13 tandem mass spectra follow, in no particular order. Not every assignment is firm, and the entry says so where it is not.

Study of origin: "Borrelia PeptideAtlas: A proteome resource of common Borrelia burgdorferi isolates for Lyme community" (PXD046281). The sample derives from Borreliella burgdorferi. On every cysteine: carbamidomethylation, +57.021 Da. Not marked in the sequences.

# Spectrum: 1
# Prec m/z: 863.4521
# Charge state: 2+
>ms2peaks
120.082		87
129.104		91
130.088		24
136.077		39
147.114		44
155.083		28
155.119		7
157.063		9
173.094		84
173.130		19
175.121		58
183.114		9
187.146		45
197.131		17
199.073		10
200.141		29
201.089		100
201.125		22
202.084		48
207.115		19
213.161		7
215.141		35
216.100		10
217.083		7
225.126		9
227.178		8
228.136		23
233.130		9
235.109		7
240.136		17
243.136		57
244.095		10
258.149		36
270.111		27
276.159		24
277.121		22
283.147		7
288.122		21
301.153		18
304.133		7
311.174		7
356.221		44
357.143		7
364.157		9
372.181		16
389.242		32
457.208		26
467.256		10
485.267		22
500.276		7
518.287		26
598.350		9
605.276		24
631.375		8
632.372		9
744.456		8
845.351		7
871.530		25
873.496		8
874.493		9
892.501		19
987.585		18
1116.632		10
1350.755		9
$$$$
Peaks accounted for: 120.082 (imm F), 129.104 (y1-H2O), 130.088 (y1-NH3), 147.114 (y1), 389.242 (y3), 500.276 (y4-H2O), 518.287 (y4), 631.375 (y5), 744.456 (y6)
Shortlist:
1) [-18.0106]-EFLLKT[+79.9663]TSILEELK - 65%
2) [-18.0106]-EFLLKTT[+79.9663]SILEELK - 20%
3) [-18.0106]-EFLLKT[+79.9663]TSILELEK - 15%

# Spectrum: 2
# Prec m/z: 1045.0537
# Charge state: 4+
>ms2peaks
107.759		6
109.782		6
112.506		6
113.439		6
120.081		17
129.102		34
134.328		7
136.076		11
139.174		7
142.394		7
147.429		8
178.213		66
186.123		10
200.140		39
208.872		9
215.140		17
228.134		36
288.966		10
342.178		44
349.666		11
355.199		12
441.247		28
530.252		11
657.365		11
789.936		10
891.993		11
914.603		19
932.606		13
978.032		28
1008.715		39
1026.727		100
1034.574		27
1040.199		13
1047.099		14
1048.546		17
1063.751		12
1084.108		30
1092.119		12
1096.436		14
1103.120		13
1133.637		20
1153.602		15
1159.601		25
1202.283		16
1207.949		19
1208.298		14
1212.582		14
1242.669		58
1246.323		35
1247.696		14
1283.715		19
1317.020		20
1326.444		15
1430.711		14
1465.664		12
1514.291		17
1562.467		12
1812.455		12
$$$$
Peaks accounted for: none made
Shortlist: no confident match

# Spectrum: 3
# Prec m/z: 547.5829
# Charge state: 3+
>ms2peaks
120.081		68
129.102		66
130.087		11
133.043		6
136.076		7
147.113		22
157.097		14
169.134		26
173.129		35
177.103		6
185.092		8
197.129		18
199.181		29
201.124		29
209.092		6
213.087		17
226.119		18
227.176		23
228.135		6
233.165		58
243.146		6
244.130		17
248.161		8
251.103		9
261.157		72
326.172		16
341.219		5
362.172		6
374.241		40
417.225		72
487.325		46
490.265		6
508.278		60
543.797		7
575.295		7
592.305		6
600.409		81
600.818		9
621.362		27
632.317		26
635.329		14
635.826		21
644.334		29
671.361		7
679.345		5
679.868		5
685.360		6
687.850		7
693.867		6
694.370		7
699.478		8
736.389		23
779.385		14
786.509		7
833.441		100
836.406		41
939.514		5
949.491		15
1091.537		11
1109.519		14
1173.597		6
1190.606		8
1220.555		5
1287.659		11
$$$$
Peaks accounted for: none made
Shortlist: unknown

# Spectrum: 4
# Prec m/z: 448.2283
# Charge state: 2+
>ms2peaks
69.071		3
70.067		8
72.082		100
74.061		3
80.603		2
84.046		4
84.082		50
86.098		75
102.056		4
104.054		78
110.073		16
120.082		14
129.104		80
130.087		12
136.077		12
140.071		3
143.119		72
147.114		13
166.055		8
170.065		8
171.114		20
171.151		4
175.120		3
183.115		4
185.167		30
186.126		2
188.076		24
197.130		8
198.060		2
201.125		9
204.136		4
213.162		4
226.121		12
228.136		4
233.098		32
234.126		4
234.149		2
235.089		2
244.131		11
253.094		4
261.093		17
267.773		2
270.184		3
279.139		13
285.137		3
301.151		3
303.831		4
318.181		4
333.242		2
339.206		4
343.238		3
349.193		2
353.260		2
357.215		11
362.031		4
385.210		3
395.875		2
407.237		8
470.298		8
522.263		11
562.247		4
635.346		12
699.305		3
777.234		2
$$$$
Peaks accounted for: 84.046 (imm Q-NH3), 84.082 (imm K-NH3), 86.098 (imm L/I), 104.054 (imm M), 226.121 (b2-H2O), 244.131 (b2), 261.093 (y2-NH3), 339.206 (b3-H2O), 357.215 (b3), 470.298 (b4)
Shortlist:
1) KDILM[+15.9949]QM as its M+1 isotope - 95%
Calculated monoisotopic mass: 893.4351 Da
Matched intensity: 31%

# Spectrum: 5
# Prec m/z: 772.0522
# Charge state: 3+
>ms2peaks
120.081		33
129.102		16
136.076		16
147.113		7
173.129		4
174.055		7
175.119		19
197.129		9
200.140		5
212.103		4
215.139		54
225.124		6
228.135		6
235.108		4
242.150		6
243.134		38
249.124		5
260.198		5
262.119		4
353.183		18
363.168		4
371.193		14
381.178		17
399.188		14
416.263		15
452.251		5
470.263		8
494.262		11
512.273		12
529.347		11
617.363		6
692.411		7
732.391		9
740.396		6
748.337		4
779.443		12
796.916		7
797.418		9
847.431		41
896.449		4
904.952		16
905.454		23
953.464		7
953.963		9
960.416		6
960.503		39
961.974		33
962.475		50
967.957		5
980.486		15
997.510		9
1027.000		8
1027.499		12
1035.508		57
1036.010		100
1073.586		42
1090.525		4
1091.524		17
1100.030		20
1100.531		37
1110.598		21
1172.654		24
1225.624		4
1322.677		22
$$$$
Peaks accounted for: none made
Shortlist: none found

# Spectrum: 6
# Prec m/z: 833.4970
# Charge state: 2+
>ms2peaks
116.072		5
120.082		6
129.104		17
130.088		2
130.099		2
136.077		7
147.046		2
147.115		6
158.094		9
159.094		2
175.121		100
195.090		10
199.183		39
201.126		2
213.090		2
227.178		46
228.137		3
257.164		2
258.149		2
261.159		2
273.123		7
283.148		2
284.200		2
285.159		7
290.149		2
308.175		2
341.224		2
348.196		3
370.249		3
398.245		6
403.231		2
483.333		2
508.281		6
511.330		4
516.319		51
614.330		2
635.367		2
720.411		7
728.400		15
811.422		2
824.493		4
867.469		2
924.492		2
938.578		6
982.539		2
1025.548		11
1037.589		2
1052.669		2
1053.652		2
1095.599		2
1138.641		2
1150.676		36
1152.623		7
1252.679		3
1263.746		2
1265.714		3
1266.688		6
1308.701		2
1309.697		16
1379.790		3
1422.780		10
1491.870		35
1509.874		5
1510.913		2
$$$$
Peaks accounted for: none made
Shortlist: unassigned

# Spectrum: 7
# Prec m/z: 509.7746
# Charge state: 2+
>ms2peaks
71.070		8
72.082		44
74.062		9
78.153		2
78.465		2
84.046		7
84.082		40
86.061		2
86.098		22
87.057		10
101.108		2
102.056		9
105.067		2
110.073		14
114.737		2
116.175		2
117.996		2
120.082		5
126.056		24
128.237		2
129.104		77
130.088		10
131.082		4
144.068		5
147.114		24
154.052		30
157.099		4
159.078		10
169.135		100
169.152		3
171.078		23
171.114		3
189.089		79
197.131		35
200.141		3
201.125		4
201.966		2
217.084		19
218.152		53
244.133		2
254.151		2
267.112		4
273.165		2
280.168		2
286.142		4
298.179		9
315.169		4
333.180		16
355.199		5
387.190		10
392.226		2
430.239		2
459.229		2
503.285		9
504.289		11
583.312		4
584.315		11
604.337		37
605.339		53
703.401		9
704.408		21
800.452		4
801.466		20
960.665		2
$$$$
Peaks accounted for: 72.082 (imm V), 84.046 (imm E-H2O), 84.082 (imm K-NH3), 86.098 (imm L/I), 101.108 (imm K), 102.056 (a1), 129.104 (y1-H2O), 130.088 (y1-NH3), 147.114 (y1), 189.089 (a2), 200.141 (y2-H2O), 201.125 (y2-NH3), 217.084 (b2), 218.152 (y2), 286.142 (internal-VN[+0.9840]A), 315.169 (y3-H2O), 333.180 (y3), 387.190 (b4)
Shortlist:
1) ESGILSVN[+0.9840]AK - 98%
Calculated monoisotopic mass: 1017.5342 Da
Precursor mass error: +0.4 ppm
Matched intensity: 45%

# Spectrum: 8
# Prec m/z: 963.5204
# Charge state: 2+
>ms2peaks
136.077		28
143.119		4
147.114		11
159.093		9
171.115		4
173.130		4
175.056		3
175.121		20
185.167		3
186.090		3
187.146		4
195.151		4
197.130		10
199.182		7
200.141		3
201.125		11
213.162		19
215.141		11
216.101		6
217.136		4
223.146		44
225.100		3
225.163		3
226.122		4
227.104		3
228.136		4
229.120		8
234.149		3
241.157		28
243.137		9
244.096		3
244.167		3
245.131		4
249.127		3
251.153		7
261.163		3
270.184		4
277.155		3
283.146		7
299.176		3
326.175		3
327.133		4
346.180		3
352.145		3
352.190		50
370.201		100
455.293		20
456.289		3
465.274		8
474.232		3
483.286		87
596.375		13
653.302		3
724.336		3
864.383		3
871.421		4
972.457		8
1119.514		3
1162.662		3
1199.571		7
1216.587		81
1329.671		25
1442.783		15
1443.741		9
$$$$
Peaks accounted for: none made
Shortlist: unassigned

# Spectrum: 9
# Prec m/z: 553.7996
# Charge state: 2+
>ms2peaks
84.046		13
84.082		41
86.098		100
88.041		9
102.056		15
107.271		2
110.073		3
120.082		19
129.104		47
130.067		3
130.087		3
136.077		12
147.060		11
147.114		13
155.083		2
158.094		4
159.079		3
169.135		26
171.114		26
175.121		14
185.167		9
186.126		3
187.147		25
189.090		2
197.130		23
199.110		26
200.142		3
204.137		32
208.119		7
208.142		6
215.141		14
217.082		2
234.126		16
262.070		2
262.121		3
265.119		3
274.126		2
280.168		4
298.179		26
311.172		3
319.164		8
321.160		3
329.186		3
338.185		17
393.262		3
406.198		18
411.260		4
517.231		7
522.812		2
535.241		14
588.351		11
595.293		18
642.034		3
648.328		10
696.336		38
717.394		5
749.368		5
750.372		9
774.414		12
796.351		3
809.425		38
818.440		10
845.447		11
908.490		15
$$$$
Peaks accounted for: 84.082 (imm K-NH3), 86.098 (imm L/I), 120.082 (imm F), 129.104 (y1-H2O), 130.087 (y1-NH3), 147.114 (y1), 159.079 (b2), 186.126 (y2-H2O), 204.137 (y2), 311.172 (b4-H2O), 319.164 (y3), 329.186 (b4), 717.394 (b8)
Shortlist:
1) TGIGAGIFAN[+0.9840]GK - 99%
Calculated monoisotopic mass: 1105.5768 Da
Precursor mass error: +7.1 ppm
Matched intensity: 33%

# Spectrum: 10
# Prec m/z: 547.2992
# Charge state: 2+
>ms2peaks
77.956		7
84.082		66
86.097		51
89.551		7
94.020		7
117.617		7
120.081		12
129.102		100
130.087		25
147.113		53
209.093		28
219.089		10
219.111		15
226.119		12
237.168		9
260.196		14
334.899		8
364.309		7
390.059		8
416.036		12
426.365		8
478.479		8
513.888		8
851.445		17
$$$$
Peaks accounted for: none made
Shortlist: no peptide assigned

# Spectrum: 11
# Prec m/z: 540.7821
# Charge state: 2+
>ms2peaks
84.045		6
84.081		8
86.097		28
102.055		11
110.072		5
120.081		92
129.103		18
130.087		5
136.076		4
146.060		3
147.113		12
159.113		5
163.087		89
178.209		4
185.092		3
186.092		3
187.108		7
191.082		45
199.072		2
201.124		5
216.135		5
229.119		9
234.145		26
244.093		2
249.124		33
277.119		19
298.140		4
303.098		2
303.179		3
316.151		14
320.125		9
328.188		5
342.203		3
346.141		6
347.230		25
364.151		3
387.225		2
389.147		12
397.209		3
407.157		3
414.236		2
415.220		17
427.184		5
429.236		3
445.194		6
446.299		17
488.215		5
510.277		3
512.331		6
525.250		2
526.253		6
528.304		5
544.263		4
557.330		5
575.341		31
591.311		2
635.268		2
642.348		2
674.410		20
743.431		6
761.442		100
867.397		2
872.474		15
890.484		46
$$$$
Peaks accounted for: 84.045 (imm E-H2O), 84.081 (imm K-NH3), 86.097 (imm L/I), 102.055 (imm E), 120.081 (imm F), 129.103 (y1-H2O), 130.087 (y1-NH3), 147.113 (y1), 159.113 (internal-SV-CO), 187.108 (internal-SV), 201.124 (internal-LS), 216.135 (y2-H2O), 229.119 (internal-VE), 234.145 (y2), 298.140 (internal-ESV-H2O), 316.151 (internal-ESV), 328.188 (internal-VEV), 342.203 (internal-EVL), 347.230 (y3), 415.220 (internal-SVEV), 429.236 (internal-EVLS), 445.194 (internal-ESVE), 446.299 (y4), 557.330 (y5-H2O), 575.341 (y5), 674.410 (y6), 743.431 (y7-H2O), 761.442 (y7), 872.474 (y8-H2O), 890.484 (y8)
Shortlist:
1) [+42.0106]-FESVEVLSK as its M+1 isotope - 90%
Calculated monoisotopic mass: 1078.5546 Da
Matched intensity: 65%

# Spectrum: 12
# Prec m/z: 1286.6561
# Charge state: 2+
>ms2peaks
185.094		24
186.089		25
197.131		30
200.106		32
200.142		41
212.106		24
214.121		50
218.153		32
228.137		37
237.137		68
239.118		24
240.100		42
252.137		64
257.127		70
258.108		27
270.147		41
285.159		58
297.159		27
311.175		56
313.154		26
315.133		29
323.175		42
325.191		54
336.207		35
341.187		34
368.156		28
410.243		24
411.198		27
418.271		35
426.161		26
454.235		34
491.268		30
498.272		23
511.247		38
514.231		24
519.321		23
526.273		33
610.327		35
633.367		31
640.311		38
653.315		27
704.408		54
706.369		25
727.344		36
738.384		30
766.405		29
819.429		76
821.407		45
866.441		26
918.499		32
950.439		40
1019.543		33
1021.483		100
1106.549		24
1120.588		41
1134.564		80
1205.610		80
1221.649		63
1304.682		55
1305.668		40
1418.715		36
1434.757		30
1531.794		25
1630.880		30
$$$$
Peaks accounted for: none made
Shortlist: none found

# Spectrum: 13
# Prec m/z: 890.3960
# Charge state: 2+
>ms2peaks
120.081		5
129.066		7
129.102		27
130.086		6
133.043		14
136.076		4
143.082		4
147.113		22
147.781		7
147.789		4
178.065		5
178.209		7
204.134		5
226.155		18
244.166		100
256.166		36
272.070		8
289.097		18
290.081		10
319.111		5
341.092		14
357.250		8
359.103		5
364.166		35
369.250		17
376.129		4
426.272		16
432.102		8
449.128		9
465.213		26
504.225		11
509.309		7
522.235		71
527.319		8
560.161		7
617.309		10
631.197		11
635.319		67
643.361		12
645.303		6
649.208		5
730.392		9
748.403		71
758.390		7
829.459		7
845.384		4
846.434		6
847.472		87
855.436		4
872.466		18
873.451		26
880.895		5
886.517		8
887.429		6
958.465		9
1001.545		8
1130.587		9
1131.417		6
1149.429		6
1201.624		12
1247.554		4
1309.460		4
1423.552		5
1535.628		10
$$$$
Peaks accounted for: 129.102 (y1-H2O), 130.086 (y1-NH3), 133.043 (imm C(cam)), 147.113 (y1), 226.155 (y2-H2O), 244.166 (y2), 272.070 (b2-H2O), 289.097 (internal-GAC), 290.081 (b2), 357.250 (y3), 432.102 (b3-H2O), 449.128 (internal-CCQ), 560.161 (b4-H2O), 631.197 (b5-H2O), 649.208 (b5), 880.895 (p-H2O++), 886.517 (y8), 1001.545 (y9), 1130.587 (y10), 1131.417 (b10-H2O), 1149.429 (b10), 1201.624 (y11), 1309.460 (b11), 1535.628 (b13)
Shortlist:
1) ECCQAEDKGACLLPK as its M+1 isotope - 99%
Calculated monoisotopic mass: 1777.7797 Da
Matched intensity: 34%